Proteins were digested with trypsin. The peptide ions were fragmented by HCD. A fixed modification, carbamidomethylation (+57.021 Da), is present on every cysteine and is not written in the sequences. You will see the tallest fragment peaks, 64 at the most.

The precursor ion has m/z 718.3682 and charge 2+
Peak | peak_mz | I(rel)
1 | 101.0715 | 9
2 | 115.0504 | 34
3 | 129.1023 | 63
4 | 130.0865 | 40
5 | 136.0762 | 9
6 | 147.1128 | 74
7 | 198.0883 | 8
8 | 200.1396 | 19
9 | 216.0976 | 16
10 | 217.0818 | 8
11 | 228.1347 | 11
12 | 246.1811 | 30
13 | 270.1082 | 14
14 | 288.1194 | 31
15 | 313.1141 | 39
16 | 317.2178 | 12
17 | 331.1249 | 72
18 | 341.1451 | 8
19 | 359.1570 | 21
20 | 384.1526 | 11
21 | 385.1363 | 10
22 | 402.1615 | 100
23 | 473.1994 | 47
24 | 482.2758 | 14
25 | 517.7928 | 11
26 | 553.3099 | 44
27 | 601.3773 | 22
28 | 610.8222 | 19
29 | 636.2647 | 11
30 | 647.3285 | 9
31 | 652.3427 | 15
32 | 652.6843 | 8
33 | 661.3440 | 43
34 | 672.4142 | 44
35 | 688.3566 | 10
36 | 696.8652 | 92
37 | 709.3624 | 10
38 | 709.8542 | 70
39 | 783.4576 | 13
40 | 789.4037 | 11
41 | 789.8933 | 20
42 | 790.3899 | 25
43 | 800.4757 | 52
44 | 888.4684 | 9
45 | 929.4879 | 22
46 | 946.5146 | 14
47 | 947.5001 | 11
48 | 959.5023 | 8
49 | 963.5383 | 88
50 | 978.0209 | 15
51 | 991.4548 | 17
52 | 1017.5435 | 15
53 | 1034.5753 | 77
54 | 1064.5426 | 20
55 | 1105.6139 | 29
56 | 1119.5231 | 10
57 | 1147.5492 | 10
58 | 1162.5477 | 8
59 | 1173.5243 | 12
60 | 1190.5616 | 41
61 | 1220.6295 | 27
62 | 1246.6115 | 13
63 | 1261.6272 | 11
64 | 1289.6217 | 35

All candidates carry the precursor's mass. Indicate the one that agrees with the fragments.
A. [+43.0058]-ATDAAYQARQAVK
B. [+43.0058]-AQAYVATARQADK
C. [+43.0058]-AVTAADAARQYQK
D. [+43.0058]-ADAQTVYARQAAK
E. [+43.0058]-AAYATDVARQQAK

The answer is A. Match counts for b and y ions: 25 for A, 4 for B, 4 for C, 5 for D and 6 for E.

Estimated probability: 99%
Identified fragments: 101.0715 -> imm Q, 115.0504 -> b1, 129.1023 -> y1-H2O, 130.0865 -> y1-NH3, 136.0762 -> imm Y, 147.1128 -> y1, 198.0883 -> b2-H2O, 216.0976 -> b2, 217.0818 -> int(TD), 246.1811 -> y2, 270.1082 -> int(TDA-H2O), 288.1194 -> int(TDA), 313.1141 -> b3-H2O, 317.2178 -> y3, 331.1249 -> b3, 359.1570 -> int(TDAA), 384.1526 -> b4-H2O, 402.1615 -> b4, 473.1994 -> b5, 482.2758 -> y8(2+), 517.7928 -> y9(2+), 553.3099 -> y10(2+), 601.3773 -> y5, 610.8222 -> y11(2+), 636.2647 -> b6, 652.3427 -> y12-H2O(2+), 661.3440 -> y12(2+), 672.4142 -> y6, 709.3624 -> prec-H2O(2+), 709.8542 -> prec-NH3(2+), 800.4757 -> y7, 946.5146 -> y8-NH3, 963.5383 -> y8, 991.4548 -> b9, 1017.5435 -> y9-NH3, 1034.5753 -> y9, 1105.6139 -> y10, 1119.5231 -> b10, 1173.5243 -> b11-NH3, 1190.5616 -> b11, 1220.6295 -> y11, 1261.6272 -> a12, 1289.6217 -> b12